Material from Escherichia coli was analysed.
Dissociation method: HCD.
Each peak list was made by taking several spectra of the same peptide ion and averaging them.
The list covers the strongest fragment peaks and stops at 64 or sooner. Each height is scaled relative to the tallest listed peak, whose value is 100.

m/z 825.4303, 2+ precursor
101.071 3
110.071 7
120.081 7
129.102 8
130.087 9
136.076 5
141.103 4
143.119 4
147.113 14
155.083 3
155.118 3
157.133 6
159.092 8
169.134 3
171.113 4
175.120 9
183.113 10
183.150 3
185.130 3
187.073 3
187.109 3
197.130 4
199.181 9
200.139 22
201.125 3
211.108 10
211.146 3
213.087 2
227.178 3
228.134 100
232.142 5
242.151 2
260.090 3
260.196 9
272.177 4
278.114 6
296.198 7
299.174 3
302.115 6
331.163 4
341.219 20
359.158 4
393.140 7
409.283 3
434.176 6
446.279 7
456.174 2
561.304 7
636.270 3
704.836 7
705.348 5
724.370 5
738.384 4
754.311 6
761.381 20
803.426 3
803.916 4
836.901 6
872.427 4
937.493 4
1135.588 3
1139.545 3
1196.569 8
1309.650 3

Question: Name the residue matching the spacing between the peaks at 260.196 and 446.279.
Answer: A difference of 186.083 is observed; it matches tryptophan (W), residue mass 186.079.

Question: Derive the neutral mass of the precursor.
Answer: Take the m/z, subtract 1.00728, multiply what remains by 2, and you get 1648.846 Da.

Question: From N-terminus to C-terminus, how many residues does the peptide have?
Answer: 14 residues long.

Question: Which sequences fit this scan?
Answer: INLIGSDVNYDWLK (confidence 0.99)

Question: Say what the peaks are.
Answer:
- y1-H2O, 129.102
- y1-NH3, 130.087
- imm Y, 136.076
- int. IG-CO, 143.119
- y1, 147.113
- imm W, 159.092
- int. IG, 171.113
- int. LI-CO, 199.181
- a2, 200.139
- b2-NH3, 211.108
- int. LI, 227.178
- b2, 228.134
- int. GSD, 260.090
- y2, 260.196
- int. NY, 278.114
- int. DW, 302.115
- b3, 341.219
- int. GSDV, 359.158
- int. NYD, 393.140
- y3, 446.279
- y4, 561.304
- y5, 724.370
- y7, 937.493
- y9, 1139.545
- y10, 1196.569
- y11, 1309.650

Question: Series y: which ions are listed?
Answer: y1, y2, y3, y4, y5, y7, y9, y10 and y11.

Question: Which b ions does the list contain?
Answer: b2 and b3.